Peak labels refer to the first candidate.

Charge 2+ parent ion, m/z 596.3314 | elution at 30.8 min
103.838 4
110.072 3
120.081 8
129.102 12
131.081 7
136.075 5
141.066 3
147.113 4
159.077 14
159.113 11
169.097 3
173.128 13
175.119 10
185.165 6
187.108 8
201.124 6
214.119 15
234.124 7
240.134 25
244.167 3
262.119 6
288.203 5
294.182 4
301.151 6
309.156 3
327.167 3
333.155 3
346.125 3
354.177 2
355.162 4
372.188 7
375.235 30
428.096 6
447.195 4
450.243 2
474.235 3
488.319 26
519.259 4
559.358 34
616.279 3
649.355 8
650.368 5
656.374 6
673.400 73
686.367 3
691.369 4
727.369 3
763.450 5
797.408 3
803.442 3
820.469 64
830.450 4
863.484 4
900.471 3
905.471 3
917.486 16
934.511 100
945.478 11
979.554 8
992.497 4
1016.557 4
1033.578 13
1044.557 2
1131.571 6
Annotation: 175.12 y1+ +R, 288.20 y2+ +L, 375.24 y3+ +S, 488.32 y4+ +I, 559.36 y5+ +A, 673.40 y6+ +N, 820.47 y7+ +F, 934.51 y8+ +N, 1033.58 y9+ +V, 159.08 b2+ +AS, 372.19 b4+ +VN, 519.26 b5+ +F, 656.37 y6-NH3+, 803.44 y7-NH3+, 917.49 y8-NH3+, 1016.56 y9-NH3+, 141.07 b2-H2O+, 240.13 b3-H2O+, 354.18 b4-H2O+, 355.16 b4-NH3+, 616.28 b6-NH3+, 131.08 a2+, 159.11 internal SV-CO, 169.10 internal SV-H2O, 173.13 internal IS-CO, 187.11 internal SV, 201.12 internal IS, 214.12 internal VN, 234.12 internal NF-CO, 262.12 internal NF, 301.15 internal SVN, 333.16 internal FNA, 120.08 imm F
Proposed sequence: ASVNFNAISLR
Confidence: near certain, 99%
Other candidates: n/a
Modifications: none | Formula: C52H86N16O16 | Calculated monoisotopic mass: 1190.6408 Da | Mass error: +6.3 ppm | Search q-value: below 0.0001 | Protein: UDP-glucose 4-epimerase (Celly_2357, F0RGX1) | Position in protein: 170-180 | Precursor neutral mass: 1190.648 Da | Residues the ladder does not order: A1-S2

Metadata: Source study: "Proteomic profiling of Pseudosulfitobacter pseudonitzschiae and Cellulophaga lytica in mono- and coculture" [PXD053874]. Species in the dataset: Cellulophaga lytica and Pseudosulfitobacter pseudonitzschiae. Sample conditions: material: cells from agar colonies; medium: RMAR agar (1.2% agar). The digestion used trypsin. The measurements used Orbitrap Exploris 480 as the mass spectrometer and HCD for fragmentation.